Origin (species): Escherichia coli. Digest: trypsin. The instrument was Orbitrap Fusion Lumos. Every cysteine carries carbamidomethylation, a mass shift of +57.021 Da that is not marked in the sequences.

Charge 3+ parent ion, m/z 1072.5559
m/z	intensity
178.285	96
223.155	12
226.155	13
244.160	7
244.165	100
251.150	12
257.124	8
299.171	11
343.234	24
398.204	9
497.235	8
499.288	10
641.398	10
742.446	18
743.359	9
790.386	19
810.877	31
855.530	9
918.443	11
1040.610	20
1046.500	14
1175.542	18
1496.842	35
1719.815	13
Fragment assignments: y2 +PK = 244.165; y3 +V = 343.234; y6 +GQI = 641.398; y7 +T = 742.446; y8 +L = 855.530; y10 +NA = 1040.610; y15 = 1496.842; b2 +HI = 251.150; b8 = 790.386; b9 +Q = 918.443; b10 +Q = 1046.500; b11 +E = 1175.542; b15^2+ = 810.877; b16 +V = 1719.815; y2-H2O = 226.155; a2 = 223.155; internal-QQ = 257.124; internal-LNA = 299.171
Candidate peptides:
1. HIGPDAAQQQEM[+15.9949]LNAVGAQSLNALTGQIVPK	90%
Modified residues: oxidation on M12
Precursor error: +1.7 ppm
Matched intensity: 73%
Backbone bonds with an ion: 13 of 30
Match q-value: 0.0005
Protein: Glycine dehydrogenase (decarboxylating) (gcvP, Q8XD33)
Protein's organism: Escherichia coli
Residues the ladder does not order: H1-I2, G3-Q8, M12-A15, G17-L21, N22-A23, G26-I28, P30-K31